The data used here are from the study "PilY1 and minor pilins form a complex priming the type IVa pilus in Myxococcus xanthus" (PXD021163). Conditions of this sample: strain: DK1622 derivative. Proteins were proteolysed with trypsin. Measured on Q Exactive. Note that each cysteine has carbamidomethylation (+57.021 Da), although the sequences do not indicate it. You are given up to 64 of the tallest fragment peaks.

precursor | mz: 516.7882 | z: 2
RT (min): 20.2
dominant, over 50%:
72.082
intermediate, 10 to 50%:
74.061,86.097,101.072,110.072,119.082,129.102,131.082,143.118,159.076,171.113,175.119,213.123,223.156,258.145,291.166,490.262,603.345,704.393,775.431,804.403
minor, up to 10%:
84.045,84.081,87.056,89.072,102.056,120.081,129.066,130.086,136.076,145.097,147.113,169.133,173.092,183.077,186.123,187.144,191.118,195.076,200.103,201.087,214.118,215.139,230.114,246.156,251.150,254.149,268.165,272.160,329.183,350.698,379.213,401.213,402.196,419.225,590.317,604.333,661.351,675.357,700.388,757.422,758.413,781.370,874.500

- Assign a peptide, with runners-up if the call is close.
  SAVATLAQGSK
Confidence in the match: confident, 99%

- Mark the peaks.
  - immonium V, 72.082
- immonium T, 74.061
- immonium Q-NH3, 84.045
- immonium K-NH3, 84.081
- immonium L/I, 86.097
- immonium Q, 101.072
- y1-H2O+, 129.102
- y1-NH3+, 130.086
- a2+, 131.082
- internal AV-CO, 143.118
- internal AT-CO, 145.097
- y1+, 147.113
- b2+, 159.076
- internal AV, 171.113
- internal AT, 173.092
- internal TL-CO, 187.144
- internal AQ, 200.103
- internal TL, 215.139
- internal VAT-H2O, 254.149
- b3+, 258.145
- internal VAT, 272.160
- y3+, 291.166
- b4+, 329.183
- y8-H2O++, 379.213
- y4-H2O+, 401.213
- y4-NH3+, 402.196
- y4+, 419.225
- y5+, 490.262
- y6+, 603.345
- y7+, 704.393
- y8-H2O+, 757.422
- y8+, 775.431
- y9+, 874.500